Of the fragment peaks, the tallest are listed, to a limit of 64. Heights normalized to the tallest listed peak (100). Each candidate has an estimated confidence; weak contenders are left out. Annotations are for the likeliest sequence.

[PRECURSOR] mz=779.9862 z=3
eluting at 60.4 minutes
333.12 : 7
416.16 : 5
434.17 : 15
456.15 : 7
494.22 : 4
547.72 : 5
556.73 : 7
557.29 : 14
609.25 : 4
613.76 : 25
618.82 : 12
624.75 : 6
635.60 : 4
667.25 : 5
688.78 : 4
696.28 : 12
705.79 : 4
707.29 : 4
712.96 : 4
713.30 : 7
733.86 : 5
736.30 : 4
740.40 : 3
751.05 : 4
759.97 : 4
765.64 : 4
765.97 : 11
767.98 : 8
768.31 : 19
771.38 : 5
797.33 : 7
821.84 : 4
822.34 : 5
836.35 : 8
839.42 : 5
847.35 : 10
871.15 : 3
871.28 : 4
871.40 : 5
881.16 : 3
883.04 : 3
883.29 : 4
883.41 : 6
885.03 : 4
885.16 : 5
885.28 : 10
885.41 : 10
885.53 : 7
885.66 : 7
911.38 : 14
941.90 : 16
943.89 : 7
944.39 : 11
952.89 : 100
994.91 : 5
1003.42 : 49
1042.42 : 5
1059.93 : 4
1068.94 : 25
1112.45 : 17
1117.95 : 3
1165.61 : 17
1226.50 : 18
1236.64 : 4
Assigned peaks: no ion series assigned
Best match: no reliable match

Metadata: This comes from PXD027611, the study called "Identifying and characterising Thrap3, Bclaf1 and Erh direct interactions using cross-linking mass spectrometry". The sample derives from Mus musculus. Sample details: strain: mouse embryonic stem cells; material: nuclear extract; treatment: DSSO cross-linking; extract: anti-ARID1A immunoprecipitation, high-pH reversed-phase fractionated. enzyme=trypsin. The fragmentation method was CID, and the measurements were made on Orbitrap Fusion Lumos.